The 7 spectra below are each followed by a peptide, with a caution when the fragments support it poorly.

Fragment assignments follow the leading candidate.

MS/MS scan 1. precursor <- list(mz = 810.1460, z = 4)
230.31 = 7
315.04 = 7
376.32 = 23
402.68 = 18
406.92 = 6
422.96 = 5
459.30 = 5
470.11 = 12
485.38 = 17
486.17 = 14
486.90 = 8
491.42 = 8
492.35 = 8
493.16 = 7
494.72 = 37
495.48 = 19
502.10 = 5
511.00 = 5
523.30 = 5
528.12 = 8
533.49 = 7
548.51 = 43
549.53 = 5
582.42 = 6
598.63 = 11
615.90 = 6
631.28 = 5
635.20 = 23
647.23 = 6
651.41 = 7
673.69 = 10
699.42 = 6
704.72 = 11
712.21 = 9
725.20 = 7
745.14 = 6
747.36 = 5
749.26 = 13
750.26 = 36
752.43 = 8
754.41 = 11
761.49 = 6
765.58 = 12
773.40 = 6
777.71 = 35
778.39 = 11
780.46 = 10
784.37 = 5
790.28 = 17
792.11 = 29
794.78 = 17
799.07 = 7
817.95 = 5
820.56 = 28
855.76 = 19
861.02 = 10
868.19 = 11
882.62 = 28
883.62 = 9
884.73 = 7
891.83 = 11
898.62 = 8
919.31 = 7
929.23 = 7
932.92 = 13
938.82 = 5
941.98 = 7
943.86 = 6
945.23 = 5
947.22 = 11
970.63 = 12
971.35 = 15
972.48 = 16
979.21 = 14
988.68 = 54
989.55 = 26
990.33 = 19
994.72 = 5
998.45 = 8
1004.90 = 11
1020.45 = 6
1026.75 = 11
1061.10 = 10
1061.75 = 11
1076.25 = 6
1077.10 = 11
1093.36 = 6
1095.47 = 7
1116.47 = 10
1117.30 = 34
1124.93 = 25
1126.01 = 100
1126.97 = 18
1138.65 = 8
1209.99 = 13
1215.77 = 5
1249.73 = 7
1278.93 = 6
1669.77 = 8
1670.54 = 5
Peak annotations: {"376.32": "y1 +K(tmt)", "491.42": "y2 +D", "548.51": "y3 +G", "820.56": "y6 +ANS", "891.83": "y7 +A", "988.68": "y8 +P", "494.72": "y8 2+", "777.71": "b5", "1249.73": "b7 +K(tmt)D", "882.62": "b12 2+", "1061.10": "b16 2+", "1126.01": "b17 2+ +E", "1209.99": "b19 2+ +PA", "970.63": "y8-H2O", "485.38": "b3-H3PO4", "582.42": "b4-H3PO4", "549.53": "y3 isotope", "989.55": "y8 isotope"}
Peptide: (tmt)-TAT(ph)PPK(tmt)DEANAEQN(deam)GGEPAANSGDK(tmt) (75%); something unlisted (25%)

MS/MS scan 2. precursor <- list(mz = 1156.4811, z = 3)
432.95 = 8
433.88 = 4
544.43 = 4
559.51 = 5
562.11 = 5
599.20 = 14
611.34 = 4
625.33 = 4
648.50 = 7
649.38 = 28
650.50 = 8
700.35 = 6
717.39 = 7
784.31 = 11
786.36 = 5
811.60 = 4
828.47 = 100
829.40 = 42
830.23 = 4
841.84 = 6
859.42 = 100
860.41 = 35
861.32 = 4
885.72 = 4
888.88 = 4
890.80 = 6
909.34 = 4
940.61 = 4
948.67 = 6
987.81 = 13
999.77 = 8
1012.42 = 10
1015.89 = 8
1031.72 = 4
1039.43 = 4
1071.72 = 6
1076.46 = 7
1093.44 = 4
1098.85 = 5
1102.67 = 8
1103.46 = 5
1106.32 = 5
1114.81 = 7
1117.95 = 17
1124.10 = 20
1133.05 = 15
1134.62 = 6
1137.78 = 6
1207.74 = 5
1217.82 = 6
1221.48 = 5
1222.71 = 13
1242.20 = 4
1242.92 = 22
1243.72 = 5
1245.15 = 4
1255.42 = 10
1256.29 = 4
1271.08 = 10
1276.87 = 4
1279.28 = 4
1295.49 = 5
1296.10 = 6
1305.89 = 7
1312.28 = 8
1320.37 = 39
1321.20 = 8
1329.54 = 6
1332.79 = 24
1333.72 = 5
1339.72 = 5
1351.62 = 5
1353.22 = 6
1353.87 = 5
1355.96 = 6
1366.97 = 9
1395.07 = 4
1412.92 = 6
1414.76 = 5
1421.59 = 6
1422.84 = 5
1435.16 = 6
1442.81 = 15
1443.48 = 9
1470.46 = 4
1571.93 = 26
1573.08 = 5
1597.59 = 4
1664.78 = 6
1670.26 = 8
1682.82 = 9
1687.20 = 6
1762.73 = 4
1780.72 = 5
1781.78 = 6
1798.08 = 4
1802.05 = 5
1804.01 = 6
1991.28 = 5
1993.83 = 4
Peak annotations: {"649.38": "y5", "859.42": "y7 +PL", "1102.67": "y9 +DQ", "1780.72": "y15", "890.80": "y15 2+", "1320.37": "y23 2+", "599.20": "b4", "700.35": "b5 +T", "828.47": "b6 +Q", "1012.42": "b8 +PS", "1242.92": "b10 +TE", "1442.81": "b12 +SI", "1571.93": "b13 +E", "1802.05": "b15 +DD", "1353.22": "b23 2+", "784.31": "y14-H3PO4 2+", "1682.82": "y15-H3PO4", "841.84": "y15-H3PO4 2+", "1222.71": "y22-H3PO4 2+", "1271.08": "y23-H3PO4 2+", "1076.46": "b19-H3PO4 2+", "1255.42": "b22-H3PO4 2+", "650.50": "y5 isotope", "829.40": "b6 isotope", "860.41": "y7 isotope", "1243.72": "b10 isotope", "1573.08": "b13 isotope", "1781.78": "y15 isotope"}
Peptide: (tmt)-IAANTQPSTESIEDDGS(ph)S(ph)GDDQPLSEEER via the M+1 peak (99%)

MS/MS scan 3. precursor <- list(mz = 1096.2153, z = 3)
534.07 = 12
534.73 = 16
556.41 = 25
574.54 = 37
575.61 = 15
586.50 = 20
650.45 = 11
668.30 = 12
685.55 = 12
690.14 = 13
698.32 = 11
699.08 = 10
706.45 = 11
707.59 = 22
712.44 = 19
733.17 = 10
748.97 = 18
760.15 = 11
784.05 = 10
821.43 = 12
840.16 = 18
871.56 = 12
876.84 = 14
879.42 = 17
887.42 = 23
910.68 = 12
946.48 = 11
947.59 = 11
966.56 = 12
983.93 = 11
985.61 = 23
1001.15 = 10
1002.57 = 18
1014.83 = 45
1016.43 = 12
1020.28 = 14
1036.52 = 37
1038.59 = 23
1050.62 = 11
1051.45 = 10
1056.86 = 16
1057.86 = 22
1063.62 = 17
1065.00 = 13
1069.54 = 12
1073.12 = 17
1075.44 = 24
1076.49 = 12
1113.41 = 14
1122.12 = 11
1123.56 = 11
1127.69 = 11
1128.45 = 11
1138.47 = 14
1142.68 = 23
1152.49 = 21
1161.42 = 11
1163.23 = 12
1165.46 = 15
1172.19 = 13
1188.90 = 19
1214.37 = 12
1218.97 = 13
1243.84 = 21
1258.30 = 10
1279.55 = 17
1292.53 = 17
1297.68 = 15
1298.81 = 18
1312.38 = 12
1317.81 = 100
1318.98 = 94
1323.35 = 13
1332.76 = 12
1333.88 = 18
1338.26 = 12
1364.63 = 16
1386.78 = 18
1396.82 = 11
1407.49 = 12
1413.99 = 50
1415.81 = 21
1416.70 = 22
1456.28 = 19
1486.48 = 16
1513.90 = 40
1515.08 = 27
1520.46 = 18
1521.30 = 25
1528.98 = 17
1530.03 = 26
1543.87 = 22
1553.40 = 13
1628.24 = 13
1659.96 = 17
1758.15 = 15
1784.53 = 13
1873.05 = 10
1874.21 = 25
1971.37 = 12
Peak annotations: {"574.54": "y3 +PTK(tmt)", "1002.57": "y7", "1413.99": "y11", "707.59": "y11 2+", "1659.96": "y13 +MD", "1317.81": "b10", "1513.90": "b12 +PV", "1873.05": "b15 +LMD", "1142.68": "b19 2+", "1020.28": "b17-H2O 2+", "1063.62": "precursor-H3PO4 3+", "575.61": "y3 isotope", "1318.98": "b10 isotope", "1515.08": "b12 isotope"}
Peptide: (tmt)-ESSTLQAELEPVLMDPSVQSSSS(ph)PTK(tmt) via the M+1 peak (45%); (tmt)-ESSTLQAELEPVLMDPSVQSS(ph)SSPTK(tmt) via the M+1 peak (15%); (tmt)-ESSTLQAELEPVLMDPSVQSSS(ph)SPTK(tmt) via the M+1 peak (15%); (tmt)-ESSTLQAELEPVLMDPSVQS(ph)SSSPTK(tmt) via the M+1 peak (10%); something unlisted (15%)
The site of the modification is ambiguous.

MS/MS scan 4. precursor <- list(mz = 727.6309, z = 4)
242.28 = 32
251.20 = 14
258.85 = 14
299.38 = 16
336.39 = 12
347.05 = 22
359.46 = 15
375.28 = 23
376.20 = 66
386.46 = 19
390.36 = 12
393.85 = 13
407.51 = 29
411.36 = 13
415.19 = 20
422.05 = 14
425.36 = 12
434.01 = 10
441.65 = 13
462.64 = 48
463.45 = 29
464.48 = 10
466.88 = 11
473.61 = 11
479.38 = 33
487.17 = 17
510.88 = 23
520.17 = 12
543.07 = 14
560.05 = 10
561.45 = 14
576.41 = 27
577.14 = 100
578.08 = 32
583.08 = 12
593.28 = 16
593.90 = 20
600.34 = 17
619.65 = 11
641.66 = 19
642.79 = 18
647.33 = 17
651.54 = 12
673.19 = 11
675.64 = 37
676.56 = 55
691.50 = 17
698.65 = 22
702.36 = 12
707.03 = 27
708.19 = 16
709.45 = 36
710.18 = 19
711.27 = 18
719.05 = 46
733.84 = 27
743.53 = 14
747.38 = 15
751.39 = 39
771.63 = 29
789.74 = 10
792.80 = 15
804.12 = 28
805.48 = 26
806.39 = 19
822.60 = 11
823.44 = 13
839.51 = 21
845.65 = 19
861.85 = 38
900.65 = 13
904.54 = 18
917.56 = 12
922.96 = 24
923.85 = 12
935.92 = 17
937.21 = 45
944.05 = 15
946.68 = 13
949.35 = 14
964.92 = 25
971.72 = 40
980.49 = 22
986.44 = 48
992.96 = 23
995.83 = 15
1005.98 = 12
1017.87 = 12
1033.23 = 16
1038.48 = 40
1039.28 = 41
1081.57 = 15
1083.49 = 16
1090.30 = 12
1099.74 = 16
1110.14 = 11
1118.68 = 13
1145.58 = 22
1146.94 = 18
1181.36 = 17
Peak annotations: {"376.20": "y1 +K(tmt)", "577.14": "y3 +NS", "676.56": "y4 +V", "917.56": "y6 +LQ", "747.38": "y11 2+", "804.12": "y12 2+ +L", "861.85": "y13 2+ +D", "751.39": "b5", "1038.48": "b8 +ATD", "771.63": "b12 2+", "986.44": "b16-H2O 2+", "578.08": "y3 isotope"}
Peptide: (tmt)-GYMGIATDFDLQGDYILQVNSK(tmt) via the M+1 peak (85%); (tmt)-GYMGIATDFDLQ(deam)GDYILQVNSK(tmt) (10%)
The extra dalton could be deamidation or an isotope peak.

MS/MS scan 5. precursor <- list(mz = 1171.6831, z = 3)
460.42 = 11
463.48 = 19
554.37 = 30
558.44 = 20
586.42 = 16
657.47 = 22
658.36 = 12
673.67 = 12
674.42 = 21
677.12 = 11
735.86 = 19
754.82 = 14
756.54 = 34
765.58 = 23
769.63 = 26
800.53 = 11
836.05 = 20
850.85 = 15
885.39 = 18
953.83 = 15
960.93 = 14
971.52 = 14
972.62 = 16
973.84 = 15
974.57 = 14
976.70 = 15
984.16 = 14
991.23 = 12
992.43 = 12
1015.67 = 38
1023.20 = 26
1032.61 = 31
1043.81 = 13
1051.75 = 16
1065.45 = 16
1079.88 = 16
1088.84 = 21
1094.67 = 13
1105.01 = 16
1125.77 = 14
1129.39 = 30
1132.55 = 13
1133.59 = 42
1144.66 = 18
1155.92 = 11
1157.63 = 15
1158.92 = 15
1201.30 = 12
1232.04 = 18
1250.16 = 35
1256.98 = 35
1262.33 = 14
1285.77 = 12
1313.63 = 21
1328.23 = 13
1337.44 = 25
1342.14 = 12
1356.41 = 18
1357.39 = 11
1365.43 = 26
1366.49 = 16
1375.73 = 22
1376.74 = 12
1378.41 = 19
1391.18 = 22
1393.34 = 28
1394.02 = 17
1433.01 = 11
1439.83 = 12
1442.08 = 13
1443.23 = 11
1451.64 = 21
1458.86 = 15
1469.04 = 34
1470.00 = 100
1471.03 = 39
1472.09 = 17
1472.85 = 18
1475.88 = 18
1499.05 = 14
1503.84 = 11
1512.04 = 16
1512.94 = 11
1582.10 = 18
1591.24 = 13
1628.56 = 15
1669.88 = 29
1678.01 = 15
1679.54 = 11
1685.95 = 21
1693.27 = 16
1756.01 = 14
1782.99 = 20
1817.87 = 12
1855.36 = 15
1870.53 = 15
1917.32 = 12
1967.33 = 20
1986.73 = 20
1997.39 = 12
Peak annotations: {"1015.67": "y7", "1470.00": "y9 +PK(tmt)", "558.44": "b3 +(tmt)-AEQ", "657.47": "b4 +V", "756.54": "b5 +V", "765.58": "b13 2+", "1032.61": "y15-H2O 2+", "1469.04": "y24-H2O 2+", "658.36": "b4 isotope", "1471.03": "y9 isotope"}
Peptide: (tmt)-AEQVVSQLSSDGVLTVSIPK(tmt)PQAVEDK(tmt) via the M+1 peak (45%); something unlisted (55%)

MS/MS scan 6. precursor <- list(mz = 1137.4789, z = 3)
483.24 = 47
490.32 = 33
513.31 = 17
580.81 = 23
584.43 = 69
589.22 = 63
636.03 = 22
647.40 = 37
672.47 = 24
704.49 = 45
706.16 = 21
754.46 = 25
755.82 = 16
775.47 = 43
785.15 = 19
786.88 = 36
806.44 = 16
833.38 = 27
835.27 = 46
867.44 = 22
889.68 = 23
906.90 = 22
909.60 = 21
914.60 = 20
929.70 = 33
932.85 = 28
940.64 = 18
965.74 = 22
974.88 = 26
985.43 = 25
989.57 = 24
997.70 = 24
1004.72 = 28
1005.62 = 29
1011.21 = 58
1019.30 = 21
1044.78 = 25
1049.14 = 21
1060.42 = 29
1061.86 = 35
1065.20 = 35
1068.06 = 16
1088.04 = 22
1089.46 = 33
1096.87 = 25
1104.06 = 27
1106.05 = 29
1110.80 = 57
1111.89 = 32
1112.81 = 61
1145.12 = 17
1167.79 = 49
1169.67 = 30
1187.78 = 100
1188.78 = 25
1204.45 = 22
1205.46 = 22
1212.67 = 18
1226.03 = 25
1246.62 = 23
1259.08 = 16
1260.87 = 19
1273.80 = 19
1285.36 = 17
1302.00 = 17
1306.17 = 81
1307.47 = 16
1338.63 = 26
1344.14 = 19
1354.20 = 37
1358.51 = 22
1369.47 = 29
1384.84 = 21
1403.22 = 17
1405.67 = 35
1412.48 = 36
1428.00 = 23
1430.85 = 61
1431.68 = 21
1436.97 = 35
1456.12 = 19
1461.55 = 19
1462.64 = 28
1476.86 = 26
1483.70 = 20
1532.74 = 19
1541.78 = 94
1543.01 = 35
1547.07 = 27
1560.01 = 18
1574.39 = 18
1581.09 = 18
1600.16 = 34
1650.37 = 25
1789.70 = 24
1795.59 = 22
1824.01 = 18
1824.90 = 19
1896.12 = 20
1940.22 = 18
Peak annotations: {"490.32": "y2 +NK(tmt)", "704.49": "y4 +DV", "775.47": "y5 +A", "889.68": "y6 +N", "1167.79": "y8 +YD", "1338.63": "y10 +NG", "932.85": "y14 2+", "1541.78": "y26 2+", "513.31": "b3 +(tmt)-VPS", "584.43": "b4 +A", "1204.45": "b20 2+", "1354.20": "b23 2+ +DNA", "1461.55": "b25 2+ +DV", "1259.08": "y21-H3PO4 2+", "1532.74": "y26-H2O 2+", "1212.67": "b21-H3PO4 2+"}
Peptide: (tmt)-VPSAPDGGN(deam)YNEDDEDS(ph)NGYDNADVNK(tmt) (30%); (tmt)-VPSAPDGGNYNEDDEDS(ph)N(deam)GYDNADVNK(tmt) (25%); (tmt)-VPSAPDGGNYN(deam)EDDEDS(ph)NGYDNADVNK(tmt) (25%); (tmt)-VPSAPDGGNYNEDDEDS(ph)NGYDNADVNK(tmt) via the M+1 peak (10%)
The extra dalton could be deamidation or an isotope peak.

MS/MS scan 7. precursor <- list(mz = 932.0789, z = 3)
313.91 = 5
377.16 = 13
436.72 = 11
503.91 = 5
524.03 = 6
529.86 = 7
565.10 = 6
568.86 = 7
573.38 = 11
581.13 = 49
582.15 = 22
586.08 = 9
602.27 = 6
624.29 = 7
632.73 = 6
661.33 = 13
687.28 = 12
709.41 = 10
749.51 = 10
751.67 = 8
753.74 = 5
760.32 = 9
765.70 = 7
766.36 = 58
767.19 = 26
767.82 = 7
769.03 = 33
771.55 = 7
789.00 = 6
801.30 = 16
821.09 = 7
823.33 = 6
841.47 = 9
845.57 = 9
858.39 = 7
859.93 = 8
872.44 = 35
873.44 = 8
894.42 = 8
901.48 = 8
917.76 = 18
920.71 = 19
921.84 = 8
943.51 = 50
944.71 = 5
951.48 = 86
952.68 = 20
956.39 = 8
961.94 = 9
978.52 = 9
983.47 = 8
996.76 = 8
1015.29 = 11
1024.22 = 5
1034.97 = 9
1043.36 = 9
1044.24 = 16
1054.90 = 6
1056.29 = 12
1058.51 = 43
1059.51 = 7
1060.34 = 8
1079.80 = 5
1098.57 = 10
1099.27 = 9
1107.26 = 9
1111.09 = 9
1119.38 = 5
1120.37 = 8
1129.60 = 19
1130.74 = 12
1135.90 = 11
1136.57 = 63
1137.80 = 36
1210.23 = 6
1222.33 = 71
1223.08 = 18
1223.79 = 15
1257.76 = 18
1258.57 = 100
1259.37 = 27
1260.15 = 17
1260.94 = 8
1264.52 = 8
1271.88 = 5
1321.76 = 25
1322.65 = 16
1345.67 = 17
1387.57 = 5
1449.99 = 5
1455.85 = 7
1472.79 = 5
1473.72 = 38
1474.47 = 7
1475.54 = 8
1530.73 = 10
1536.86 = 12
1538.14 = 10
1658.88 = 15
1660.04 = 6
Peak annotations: {"377.16": "y3 +DSR", "581.13": "y5 +GF", "709.41": "y6 +Q", "766.36": "y7 +G", "894.42": "y8 +Q", "951.48": "y9 +G", "1136.57": "y11 +GQ", "568.86": "y11 2+", "1264.52": "y12 +Q", "1321.76": "y13 +G", "661.33": "y13 2+", "1536.86": "y15 +SQ", "769.03": "y15 2+", "961.94": "y19 2+", "573.38": "b5", "687.28": "b6 +N", "801.30": "b7 +N", "872.44": "b8 +A", "943.51": "b9 +A", "1058.51": "b10 +D", "1129.60": "b11 +A", "1258.57": "b12 +E", "1345.67": "b13 +S", "1473.72": "b14 +Q", "1530.73": "b15 +G", "1658.88": "b16 +Q", "858.39": "b17 2+ +G", "1015.29": "b20 2+ +QGQ", "1043.36": "b21 2+ +G", "1135.90": "b23 2+ +QG", "859.93": "y17-H2O 2+", "821.09": "b16-H2O 2+", "1098.57": "b22-H2O 2+", "582.15": "y5 isotope", "767.19": "y7 isotope", "873.44": "b8 isotope", "944.71": "b9 isotope", "952.68": "y9 isotope", "1059.51": "b10 isotope", "1130.74": "b11 isotope", "1259.37": "b12 isotope", "1322.65": "y13 isotope", "1660.04": "b16 isotope"}
Peptide: (tmt)-GGGGN(deam)NNAADAESQGQGQGQGQGFDSR (70%); (tmt)-GGGGNN(deam)NAADAESQGQGQGQGQGFDSR (15%); (tmt)-GGGGNNN(deam)AADAESQGQGQGQGQGFDSR (5%)
The site of the modification is ambiguous.

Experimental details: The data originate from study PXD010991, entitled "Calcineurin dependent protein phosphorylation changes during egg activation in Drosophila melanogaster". The sample was obtained from Drosophila melanogaster. Recorded for this sample: material: mature oocytes and activated unfertilized eggs (mixed in TMT set); extract: global proteome (high-pH reversed-phase fractions combined); mixed conditions: control and calcineurin-perturbed germline, oocyte and activated egg. Proteolysis was carried out with trypsin. The data come from Orbitrap Fusion. Expect fragment mass errors of up to 0.5 m/z.